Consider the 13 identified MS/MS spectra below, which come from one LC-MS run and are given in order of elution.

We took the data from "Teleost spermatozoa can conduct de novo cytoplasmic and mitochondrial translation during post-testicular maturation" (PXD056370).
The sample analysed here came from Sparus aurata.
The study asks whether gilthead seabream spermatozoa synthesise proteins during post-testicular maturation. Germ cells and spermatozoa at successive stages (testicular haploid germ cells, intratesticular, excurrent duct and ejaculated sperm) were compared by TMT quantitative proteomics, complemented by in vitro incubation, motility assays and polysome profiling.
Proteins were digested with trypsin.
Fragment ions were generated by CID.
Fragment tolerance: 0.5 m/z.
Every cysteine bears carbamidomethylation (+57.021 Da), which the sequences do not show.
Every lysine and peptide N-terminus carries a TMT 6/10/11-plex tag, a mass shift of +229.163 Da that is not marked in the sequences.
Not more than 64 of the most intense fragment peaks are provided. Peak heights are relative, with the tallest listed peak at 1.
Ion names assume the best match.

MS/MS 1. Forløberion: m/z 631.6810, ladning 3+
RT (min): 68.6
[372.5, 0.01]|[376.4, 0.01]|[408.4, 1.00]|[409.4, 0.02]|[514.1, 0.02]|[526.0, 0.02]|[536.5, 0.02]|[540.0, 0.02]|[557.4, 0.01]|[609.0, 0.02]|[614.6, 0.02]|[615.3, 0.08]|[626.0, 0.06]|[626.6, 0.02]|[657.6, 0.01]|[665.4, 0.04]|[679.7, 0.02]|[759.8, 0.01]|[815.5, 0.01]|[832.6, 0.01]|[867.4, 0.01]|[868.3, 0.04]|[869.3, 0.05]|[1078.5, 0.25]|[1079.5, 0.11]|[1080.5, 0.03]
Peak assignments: 408.4 [b3++], 536.5 [y2], 615.3 [b7++], 626.0 [prec-H2O+++], 665.4 [y3], 679.7 [b8++], 867.4 [y5], 1078.5 [y7], 1079.5 [y7 isotope]
Call: KLDPNSDECK - near certain, 99%
Cleavages seen: 4 of 9
Neutral mass: 1892.021 Da

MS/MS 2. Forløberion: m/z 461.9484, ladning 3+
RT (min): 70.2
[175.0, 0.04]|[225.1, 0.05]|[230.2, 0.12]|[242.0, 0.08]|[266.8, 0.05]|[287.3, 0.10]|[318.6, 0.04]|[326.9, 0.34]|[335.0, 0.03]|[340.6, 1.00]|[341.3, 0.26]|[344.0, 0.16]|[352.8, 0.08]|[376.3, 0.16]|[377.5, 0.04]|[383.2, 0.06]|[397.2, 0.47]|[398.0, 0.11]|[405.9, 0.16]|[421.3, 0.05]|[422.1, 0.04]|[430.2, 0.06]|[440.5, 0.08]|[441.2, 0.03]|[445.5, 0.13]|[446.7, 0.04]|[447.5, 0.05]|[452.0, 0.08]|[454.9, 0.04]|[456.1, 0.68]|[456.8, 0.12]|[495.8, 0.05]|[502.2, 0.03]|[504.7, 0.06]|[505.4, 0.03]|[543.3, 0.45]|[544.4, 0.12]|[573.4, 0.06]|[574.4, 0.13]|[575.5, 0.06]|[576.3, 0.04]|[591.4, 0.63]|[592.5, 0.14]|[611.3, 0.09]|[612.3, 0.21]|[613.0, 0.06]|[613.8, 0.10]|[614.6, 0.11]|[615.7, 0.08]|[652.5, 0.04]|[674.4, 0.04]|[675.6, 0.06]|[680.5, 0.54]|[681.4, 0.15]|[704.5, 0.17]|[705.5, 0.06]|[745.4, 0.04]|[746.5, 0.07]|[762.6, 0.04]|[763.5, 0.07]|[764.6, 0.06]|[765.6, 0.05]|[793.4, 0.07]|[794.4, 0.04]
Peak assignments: 340.6 [b4++], 344.0 [y4-H2O++], 352.8 [y4++], 376.3 [y1], 377.5 [y1 isotope], 397.2 [b5++], 421.3 [y5++], 430.2 [b2], 456.1 [prec-H2O+++], 543.3 [b3], 544.4 [b3 isotope], 573.4 [y3-H2O], 574.4 [y3-NH3], 575.5 [y3-NH3 isotope], 591.4 [y3], 592.5 [y3 isotope], 680.5 [b4], 681.4 [b4 isotope], 704.5 [y4], 705.5 [y4 isotope]
Call: EALHLQSK - near certain, 98%
Cleavages seen: 5 of 7
Neutral mass: 1382.823 Da

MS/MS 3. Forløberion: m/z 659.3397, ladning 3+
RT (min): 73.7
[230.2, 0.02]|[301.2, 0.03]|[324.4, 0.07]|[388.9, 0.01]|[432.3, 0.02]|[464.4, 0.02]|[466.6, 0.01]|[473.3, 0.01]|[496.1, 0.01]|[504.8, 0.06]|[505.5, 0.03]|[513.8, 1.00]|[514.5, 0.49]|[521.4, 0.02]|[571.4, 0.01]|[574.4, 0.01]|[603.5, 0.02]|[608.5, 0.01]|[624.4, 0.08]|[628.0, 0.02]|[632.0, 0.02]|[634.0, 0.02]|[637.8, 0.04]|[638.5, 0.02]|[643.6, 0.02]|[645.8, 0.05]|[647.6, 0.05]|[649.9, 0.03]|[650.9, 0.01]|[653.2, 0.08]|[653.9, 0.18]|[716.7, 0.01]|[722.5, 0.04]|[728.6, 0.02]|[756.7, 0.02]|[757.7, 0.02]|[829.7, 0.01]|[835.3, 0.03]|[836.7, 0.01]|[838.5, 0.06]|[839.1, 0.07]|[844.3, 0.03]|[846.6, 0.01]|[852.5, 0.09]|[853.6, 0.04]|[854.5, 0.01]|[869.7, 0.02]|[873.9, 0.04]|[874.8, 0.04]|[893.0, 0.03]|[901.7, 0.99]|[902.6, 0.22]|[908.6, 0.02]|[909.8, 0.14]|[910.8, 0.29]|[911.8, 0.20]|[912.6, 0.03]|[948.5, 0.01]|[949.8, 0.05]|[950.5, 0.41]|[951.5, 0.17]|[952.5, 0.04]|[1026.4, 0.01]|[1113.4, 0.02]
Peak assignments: 301.2 [b1], 324.4 [y3++], 464.4 [b2], 513.8 [y6++], 647.6 [y3], 722.5 [b5], 838.5 [y12++], 844.3 [b11++], 901.7 [b12++], 950.5 [b7], 951.5 [b7 isotope]
Call: AYGSNIDYSEKDR - near certain, 99%
Cleavages seen: 7 of 12
Neutral mass: 1974.997 Da

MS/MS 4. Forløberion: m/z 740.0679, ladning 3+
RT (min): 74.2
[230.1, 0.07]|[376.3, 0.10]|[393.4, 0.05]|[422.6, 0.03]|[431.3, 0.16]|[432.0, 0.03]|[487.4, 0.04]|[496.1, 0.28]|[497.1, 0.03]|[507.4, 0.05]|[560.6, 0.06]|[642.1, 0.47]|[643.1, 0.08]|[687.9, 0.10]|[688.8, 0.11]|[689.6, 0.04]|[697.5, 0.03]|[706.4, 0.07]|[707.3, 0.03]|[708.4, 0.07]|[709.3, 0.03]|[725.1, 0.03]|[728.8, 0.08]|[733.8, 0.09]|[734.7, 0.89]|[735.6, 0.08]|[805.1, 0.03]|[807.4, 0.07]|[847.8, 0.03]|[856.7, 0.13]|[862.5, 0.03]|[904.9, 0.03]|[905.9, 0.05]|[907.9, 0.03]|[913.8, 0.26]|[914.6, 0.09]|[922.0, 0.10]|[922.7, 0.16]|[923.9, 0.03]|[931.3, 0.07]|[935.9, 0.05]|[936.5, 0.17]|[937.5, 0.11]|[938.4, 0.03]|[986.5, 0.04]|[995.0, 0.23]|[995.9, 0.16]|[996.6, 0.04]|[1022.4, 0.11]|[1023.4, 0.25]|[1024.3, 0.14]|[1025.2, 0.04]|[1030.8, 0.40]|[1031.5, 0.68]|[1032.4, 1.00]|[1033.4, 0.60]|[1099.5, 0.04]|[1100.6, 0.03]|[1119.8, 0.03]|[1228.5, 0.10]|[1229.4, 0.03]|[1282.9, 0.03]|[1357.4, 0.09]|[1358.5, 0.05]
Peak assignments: 376.3 [y1], 393.4 [b1], 431.3 [y3++], 496.1 [y4++], 507.4 [b2], 642.1 [y6++], 706.4 [y7++], 708.4 [b4], 709.3 [b4 isotope], 733.8 [y2], 807.4 [b5], 856.7 [y10++], 913.8 [y11++], 922.0 [b11++], 936.5 [b6], 937.5 [b6 isotope], 1099.5 [b7], 1100.6 [b7 isotope], 1119.8 [y5], 1228.5 [b8], 1229.4 [b8 isotope], 1282.9 [y6], 1357.4 [b9], 1358.5 [b9 isotope]
Call: YNSNVEYEEQKK - near certain, 99%
Cleavages seen: 10 of 11
Neutral mass: 2217.182 Da

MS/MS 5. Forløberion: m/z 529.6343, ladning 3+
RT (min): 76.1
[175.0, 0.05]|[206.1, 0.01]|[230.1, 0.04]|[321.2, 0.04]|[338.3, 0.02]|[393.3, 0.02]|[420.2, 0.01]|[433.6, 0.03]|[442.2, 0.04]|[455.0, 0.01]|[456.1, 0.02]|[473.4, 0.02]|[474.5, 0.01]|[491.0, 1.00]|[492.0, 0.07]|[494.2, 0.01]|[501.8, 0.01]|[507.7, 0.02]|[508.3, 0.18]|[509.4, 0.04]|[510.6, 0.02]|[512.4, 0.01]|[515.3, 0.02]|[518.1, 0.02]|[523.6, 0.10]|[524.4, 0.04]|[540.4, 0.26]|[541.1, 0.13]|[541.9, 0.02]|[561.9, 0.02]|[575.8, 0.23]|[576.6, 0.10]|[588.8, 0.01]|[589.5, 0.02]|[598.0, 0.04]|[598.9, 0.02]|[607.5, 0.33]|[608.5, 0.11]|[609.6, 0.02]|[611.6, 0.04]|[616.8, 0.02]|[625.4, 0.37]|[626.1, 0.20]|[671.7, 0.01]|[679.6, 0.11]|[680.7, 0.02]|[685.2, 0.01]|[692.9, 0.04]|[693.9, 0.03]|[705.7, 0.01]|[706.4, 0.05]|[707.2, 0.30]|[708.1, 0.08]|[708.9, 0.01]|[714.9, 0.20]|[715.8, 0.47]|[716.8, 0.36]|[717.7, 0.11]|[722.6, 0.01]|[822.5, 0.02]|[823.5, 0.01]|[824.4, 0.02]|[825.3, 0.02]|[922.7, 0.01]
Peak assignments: 175.0 [y1], 321.2 [y2-NH3], 433.6 [b3++], 491.0 [b4++], 508.3 [y4 or b2], 523.6 [prec-H2O+++], 540.4 [y7++ or b5++], 575.8 [b6++], 598.0 [y8++], 607.5 [y5], 608.5 [y5 isotope], 625.4 [b7++], 707.2 [b8++]
Call: YDKDVAVYR - near certain, 99%
Cleavages seen: 6 of 8
Neutral mass: 1585.881 Da

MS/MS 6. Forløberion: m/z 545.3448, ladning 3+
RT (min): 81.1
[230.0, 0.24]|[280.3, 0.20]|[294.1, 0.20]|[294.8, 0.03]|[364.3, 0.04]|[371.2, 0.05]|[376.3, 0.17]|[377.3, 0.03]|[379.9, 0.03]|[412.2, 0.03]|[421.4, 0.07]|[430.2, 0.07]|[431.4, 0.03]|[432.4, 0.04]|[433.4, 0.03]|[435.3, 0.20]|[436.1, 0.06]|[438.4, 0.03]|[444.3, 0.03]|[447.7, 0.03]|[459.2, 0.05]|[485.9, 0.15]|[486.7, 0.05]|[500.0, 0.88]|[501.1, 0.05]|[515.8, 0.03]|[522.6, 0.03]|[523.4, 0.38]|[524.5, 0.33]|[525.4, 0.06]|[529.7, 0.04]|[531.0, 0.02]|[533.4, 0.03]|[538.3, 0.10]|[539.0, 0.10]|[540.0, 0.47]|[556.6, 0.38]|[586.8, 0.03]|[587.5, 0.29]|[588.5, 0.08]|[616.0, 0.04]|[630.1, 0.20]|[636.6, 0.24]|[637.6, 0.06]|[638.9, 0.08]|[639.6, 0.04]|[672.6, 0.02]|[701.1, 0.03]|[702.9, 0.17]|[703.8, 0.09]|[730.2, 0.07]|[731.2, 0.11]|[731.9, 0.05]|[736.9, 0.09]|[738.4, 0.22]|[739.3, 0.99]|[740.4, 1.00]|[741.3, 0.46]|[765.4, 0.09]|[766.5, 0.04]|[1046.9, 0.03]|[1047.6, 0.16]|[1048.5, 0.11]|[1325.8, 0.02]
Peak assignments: 294.1 [b1++], 376.3 [y1], 377.3 [y1 isotope], 435.3 [b4++], 447.7 [y5++], 500.0 [b5++], 523.4 [y2], 556.6 [b6++], 587.5 [b1], 588.5 [b1 isotope], 630.1 [b7++], 636.6 [y3], 637.6 [y3 isotope], 765.4 [y4], 766.5 [y4 isotope], 1047.6 [y7], 1048.5 [y7 isotope]
Call: KPGQELFK - near certain, 99%
Cleavages seen: 6 of 7
Neutral mass: 1633.013 Da

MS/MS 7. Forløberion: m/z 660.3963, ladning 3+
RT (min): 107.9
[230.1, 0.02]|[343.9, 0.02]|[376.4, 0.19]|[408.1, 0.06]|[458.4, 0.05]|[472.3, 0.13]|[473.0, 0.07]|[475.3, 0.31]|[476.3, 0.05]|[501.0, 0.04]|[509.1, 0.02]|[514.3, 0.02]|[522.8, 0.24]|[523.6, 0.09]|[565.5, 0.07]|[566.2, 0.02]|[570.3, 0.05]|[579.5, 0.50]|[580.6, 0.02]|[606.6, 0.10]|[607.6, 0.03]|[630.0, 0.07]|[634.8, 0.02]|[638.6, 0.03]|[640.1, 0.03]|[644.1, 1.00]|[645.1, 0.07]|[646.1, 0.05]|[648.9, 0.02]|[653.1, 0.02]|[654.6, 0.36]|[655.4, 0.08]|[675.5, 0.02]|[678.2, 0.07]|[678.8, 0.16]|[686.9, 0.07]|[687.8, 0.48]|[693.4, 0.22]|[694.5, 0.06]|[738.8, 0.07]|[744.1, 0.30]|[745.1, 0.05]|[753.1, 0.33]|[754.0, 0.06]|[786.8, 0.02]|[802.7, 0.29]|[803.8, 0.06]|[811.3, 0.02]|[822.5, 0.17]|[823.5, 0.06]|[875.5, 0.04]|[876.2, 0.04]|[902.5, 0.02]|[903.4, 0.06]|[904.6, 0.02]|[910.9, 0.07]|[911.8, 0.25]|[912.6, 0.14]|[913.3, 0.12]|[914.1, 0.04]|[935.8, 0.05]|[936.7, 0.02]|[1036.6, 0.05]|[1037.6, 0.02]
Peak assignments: 376.4 [y1], 472.3 [b4++], 475.3 [y2], 476.3 [y2 isotope], 522.8 [b5++], 579.5 [b6++], 606.6 [y3], 607.6 [y3 isotope], 644.1 [b7++], 654.6 [prec-H2O+++], 678.8 [b8-H2O++ or b8-NH3++], 687.8 [b8++], 693.4 [y4], 694.5 [y4 isotope], 744.1 [b9-H2O++], 753.1 [b9++], 802.7 [b10++], 822.5 [y5], 823.5 [y5 isotope], 935.8 [y6], 936.7 [y6 isotope], 1036.6 [y7], 1037.6 [y7 isotope]
Call: KVQETLESMVK - near certain, 99%
Cleavages seen: 7 of 10
Neutral mass: 1978.167 Da

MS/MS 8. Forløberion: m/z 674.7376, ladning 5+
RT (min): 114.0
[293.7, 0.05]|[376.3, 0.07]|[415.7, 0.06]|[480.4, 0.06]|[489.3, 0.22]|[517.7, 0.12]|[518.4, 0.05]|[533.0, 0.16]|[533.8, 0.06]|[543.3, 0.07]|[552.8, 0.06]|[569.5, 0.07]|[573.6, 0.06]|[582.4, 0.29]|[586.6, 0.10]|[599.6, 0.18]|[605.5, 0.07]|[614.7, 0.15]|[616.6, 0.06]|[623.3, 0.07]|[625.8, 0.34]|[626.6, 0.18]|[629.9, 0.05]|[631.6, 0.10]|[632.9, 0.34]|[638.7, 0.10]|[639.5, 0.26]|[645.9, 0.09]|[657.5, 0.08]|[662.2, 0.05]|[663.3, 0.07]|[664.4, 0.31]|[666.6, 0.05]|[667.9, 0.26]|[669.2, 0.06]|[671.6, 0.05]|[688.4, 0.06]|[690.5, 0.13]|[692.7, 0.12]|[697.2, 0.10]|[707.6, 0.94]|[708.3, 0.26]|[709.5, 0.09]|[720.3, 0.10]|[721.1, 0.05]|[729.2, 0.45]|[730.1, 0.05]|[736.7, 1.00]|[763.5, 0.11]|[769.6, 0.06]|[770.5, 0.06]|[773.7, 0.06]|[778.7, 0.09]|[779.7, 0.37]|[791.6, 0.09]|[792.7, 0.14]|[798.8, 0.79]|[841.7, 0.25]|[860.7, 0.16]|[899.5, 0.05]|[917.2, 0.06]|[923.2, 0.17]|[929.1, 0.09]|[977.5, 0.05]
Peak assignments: 376.3 [y1], 489.3 [y2], 533.0 [y7++], 543.3 [b3], 586.6 [y3], 625.8 [b10++], 690.5 [b4], 707.6 [y15+++], 729.2 [y10++], 736.7 [y16+++], 763.5 [a5], 778.7 [y11++], 779.7 [y17+++], 791.6 [b5], 798.8 [y18+++], 841.7 [y19+++], 860.7 [y20+++], 977.5 [b7]
Call: SLLFTGEGESPCCM(+15.99)VDNYRPPQPLK - near certain, 98%
Cleavages seen: 14 of 24
Neutral mass: 3368.652 Da

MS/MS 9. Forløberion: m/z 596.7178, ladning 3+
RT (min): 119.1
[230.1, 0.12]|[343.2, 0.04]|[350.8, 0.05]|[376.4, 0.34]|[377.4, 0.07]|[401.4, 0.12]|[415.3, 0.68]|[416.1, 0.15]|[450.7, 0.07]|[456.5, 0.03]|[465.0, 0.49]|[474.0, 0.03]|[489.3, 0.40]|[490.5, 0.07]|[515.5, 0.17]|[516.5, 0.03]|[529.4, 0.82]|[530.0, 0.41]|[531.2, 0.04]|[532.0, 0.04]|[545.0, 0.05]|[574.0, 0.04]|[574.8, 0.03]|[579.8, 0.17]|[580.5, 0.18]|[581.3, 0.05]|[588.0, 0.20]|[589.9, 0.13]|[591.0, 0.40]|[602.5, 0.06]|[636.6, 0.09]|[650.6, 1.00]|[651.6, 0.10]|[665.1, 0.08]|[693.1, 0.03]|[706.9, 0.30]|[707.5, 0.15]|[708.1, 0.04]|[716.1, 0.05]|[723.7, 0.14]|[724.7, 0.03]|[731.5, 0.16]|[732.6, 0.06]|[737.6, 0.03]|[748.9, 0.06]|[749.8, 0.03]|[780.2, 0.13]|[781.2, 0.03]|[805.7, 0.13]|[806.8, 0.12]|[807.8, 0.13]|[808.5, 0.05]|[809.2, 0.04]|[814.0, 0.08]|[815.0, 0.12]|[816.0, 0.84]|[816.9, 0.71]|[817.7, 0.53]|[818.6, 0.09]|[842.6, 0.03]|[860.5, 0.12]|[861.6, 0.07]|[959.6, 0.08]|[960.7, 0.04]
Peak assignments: 343.2 [b1], 350.8 [b2++], 376.4 [y1], 377.4 [y1 isotope], 415.3 [b3++], 465.0 [b4++], 489.3 [y2], 490.5 [y2 isotope], 529.4 [b5++], 545.0 [y7++], 591.0 [prec-H2O+++], 602.5 [y3], 650.6 [b7++], 706.9 [b8++], 723.7 [y8++], 731.5 [y4], 732.6 [y4 isotope], 842.6 [y5-H2O], 860.5 [y5], 861.6 [y5 isotope], 959.6 [y6], 960.7 [y6 isotope]
Call: LKEVEELIK - near certain, 99%
Cleavages seen: 8 of 8
Neutral mass: 1787.132 Da

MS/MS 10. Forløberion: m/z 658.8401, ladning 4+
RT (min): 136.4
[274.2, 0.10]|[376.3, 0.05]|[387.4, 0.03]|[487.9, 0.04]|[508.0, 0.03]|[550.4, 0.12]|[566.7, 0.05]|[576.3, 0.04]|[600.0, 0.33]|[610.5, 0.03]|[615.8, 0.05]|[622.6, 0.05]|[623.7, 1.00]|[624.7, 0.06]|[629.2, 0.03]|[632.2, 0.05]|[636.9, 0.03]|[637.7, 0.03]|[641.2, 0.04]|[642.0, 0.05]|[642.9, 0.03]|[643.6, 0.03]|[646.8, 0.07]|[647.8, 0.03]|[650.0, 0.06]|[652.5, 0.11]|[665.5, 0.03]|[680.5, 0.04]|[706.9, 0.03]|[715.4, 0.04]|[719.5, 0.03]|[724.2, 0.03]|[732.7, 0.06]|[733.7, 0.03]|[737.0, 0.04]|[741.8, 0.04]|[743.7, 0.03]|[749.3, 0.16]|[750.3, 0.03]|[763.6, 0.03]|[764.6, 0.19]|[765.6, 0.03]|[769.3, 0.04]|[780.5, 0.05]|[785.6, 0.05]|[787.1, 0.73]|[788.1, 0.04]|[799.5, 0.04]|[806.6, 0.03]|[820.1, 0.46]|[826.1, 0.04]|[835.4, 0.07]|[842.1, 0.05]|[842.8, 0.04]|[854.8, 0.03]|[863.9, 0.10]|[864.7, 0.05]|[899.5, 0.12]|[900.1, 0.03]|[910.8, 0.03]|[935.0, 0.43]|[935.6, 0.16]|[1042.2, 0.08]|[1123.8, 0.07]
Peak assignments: 274.2 [y2], 387.4 [y3], 550.4 [y4], 610.5 [b4-H2O], 665.5 [y5], 715.4 [b5], 764.6 [y6], 765.6 [y6 isotope], 806.6 [b13++], 863.9 [b14++], 899.5 [b15++], 935.0 [b16++], 1042.2 [b18++]
Call: TLSPSHFGPESLEDAAVDYIVR - near certain, 99%
Cleavages seen: 9 of 21
Neutral mass: 2631.331 Da

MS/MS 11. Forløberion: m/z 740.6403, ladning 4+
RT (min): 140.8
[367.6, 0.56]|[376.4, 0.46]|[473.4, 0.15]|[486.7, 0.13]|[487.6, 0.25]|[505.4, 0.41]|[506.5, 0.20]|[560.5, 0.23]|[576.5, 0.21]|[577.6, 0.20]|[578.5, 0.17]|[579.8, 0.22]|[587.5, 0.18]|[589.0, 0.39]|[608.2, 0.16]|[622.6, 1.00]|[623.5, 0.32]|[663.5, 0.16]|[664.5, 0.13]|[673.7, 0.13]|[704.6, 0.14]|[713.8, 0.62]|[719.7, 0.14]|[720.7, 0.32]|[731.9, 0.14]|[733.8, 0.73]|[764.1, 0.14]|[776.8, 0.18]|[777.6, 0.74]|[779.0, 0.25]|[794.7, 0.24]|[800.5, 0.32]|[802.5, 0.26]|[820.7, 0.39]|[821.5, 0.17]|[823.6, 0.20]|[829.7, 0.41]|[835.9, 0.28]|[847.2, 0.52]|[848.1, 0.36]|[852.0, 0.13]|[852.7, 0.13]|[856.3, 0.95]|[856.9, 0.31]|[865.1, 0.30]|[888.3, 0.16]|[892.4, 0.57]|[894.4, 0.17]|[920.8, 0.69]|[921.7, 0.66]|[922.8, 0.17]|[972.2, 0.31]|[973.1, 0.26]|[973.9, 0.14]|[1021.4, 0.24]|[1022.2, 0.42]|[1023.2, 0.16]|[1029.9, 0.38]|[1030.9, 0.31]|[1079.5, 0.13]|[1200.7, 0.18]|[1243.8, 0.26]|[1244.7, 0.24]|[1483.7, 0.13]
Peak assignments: 376.4 [y1], 473.4 [y2], 560.5 [y3], 589.0 [y9++], 663.5 [y16+++], 823.6 [b5-H2O], 835.9 [b12++], 892.4 [b13++], 1200.7 [b19++]
Call: QIIEQMVIDEELLGDGHSYSPK - very likely, 90%
Cleavages seen: 6 of 21
Neutral mass: 2958.532 Da

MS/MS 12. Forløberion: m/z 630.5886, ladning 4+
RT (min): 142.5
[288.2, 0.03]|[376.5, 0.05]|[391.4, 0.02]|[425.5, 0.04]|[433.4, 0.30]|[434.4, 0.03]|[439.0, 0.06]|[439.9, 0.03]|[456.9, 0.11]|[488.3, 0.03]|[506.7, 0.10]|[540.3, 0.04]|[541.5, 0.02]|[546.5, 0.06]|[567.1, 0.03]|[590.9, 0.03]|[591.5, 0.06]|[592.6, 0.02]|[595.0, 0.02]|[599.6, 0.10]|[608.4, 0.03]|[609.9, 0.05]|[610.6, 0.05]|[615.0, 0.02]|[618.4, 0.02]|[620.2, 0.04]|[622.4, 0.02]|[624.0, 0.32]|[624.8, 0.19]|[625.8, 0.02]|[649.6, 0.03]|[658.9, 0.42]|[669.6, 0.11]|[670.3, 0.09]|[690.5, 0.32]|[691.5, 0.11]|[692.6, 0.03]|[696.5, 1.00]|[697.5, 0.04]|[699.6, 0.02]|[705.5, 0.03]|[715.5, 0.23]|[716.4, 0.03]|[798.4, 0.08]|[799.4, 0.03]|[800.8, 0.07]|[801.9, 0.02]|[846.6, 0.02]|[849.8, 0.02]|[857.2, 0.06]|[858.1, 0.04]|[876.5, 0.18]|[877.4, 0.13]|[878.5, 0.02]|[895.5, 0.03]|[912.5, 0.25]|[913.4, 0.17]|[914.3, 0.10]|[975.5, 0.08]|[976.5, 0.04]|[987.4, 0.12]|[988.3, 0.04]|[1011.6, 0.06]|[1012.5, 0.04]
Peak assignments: 376.5 [y1], 433.4 [y2], 434.4 [y2 isotope], 546.5 [y3], 670.3 [b10++], 690.5 [b4], 691.5 [b4 isotope], 696.5 [b11-H2O++], 705.5 [b11++], 987.4 [b15++]
Call: VMTEHDLLAVACEQFLGK - near certain, 99%
Cleavages seen: 6 of 17
Neutral mass: 2518.325 Da

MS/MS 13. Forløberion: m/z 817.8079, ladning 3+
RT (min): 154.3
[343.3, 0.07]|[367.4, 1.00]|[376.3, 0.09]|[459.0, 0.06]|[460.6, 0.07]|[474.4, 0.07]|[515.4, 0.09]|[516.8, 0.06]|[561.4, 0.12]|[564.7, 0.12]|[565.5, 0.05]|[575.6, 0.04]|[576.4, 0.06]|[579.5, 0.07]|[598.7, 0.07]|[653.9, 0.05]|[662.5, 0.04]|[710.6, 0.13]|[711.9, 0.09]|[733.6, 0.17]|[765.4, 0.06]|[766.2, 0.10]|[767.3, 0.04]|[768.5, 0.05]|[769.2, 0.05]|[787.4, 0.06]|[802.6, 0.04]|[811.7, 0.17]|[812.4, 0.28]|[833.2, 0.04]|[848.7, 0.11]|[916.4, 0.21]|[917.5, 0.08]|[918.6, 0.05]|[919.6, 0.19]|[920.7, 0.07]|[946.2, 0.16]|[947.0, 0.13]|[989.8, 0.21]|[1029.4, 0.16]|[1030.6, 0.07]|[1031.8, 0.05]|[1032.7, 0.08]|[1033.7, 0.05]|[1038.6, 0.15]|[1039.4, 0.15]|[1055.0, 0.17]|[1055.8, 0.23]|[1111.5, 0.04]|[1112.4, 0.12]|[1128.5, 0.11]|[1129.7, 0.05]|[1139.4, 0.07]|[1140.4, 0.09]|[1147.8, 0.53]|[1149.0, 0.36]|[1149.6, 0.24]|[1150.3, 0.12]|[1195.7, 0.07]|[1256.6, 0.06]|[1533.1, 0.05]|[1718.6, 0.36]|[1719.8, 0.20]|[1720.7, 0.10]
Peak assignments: 343.3 [b1], 367.4 [y2++], 376.3 [y1], 474.4 [b2], 515.4 [b7++], 516.8 [y5++], 561.4 [b3], 564.7 [b8++], 662.5 [y7++], 710.6 [b10++], 711.9 [y8++], 733.6 [y2], 768.5 [y9++], 787.4 [b5], 802.6 [b12++], 833.2 [y10++], 848.7 [y3], 916.4 [b6], 917.5 [b6 isotope], 919.6 [y4], 920.7 [y4 isotope], 946.2 [y12++], 989.8 [y13++], 1029.4 [b7], 1032.7 [y5], 1033.7 [y5 isotope], 1038.6 [b14++], 1055.0 [y14++], 1128.5 [b8], 1129.7 [b8 isotope], 1195.7 [y6], 1256.6 [b9], 1718.6 [b13], 1719.8 [b13 isotope]
Call: LMSPEEIVQYIADKK - near certain, 99%
Cleavages seen: 13 of 14
Neutral mass: 2450.402 Da